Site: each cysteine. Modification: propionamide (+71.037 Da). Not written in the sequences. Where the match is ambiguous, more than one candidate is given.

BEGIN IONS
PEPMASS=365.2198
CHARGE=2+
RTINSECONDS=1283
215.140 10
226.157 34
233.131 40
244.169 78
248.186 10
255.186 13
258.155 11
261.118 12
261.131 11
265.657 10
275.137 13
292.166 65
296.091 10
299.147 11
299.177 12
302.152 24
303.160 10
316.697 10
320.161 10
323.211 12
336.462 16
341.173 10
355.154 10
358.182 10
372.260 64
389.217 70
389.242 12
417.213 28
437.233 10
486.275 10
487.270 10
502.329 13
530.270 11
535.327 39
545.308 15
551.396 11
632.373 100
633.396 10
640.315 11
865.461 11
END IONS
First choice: PPPPPPK [0.90]
Modified residues: none | Error: +4.0 ppm | Neutral mass: 728.425 Da | Termini: one end was not made by the enzyme | Residues whose order the peaks leave open: P6-K7
Fragment assignments:
* 226.157 = y2-H2O+
* 244.169 = y2+
* 292.166 = b3+
* 316.697 = y6++
* 323.211 = y3-H2O+
* 389.217 = b4+
* 486.275 = b5+
* 535.327 = y5+
* 632.373 = y6+

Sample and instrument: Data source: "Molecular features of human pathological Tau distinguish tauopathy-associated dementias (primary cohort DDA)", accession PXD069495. Species: Homo sapiens. Experimental condition: material: cerebral cortex; clinical group: Alzheimer disease; extract: sarkosyl-insoluble fraction. Protease: trypsin. The instrument was timsTOF Pro.